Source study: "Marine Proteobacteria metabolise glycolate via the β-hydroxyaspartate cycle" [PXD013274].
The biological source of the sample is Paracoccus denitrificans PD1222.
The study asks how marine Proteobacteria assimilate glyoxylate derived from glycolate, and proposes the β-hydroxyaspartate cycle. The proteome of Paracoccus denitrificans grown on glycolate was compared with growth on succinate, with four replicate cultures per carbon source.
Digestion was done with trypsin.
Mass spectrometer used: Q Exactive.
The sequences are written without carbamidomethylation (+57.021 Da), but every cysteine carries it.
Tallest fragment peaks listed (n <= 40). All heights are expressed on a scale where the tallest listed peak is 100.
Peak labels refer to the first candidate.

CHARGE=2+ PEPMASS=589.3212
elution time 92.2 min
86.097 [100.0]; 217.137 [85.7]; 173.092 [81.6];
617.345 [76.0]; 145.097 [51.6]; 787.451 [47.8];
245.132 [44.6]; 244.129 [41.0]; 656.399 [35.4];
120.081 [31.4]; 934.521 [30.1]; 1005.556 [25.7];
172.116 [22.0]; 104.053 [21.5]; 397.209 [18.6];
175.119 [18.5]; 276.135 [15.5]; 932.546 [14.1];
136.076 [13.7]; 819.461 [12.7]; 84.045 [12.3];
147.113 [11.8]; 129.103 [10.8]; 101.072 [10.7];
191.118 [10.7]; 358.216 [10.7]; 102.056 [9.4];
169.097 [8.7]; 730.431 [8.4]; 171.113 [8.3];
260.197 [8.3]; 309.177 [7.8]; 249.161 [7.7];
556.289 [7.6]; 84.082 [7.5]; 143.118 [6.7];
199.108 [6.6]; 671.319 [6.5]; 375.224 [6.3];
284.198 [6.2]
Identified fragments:
86.097  immonium L/I
104.053  immonium M
120.081  immonium F
143.118  internal GL-CO
145.097  a2
171.113  internal GL
173.092  b2
175.119  y1
217.137  internal ML-CO
244.129  b3
245.132  internal ML
276.135  internal AFG
309.177  y5^2
617.345  y5
730.431  y6
787.451  y7
934.521  y8
1005.556  y9
Proposed peptide: TAAFGLPMLTR (confidence 0.99)
Mods: none | Elemental formula: C53H88N14O14S | Mass error: -4.0 ppm | Intensity explained: 73% | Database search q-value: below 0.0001 | Protein match: DEAD/DEAH box helicase domain protein (Pden_1743, A1B2U6) | Residues: 118-128 | Precursor neutral mass: 1176.628 Da | Order not fixed by the main ion series: T1-A2, P7-T10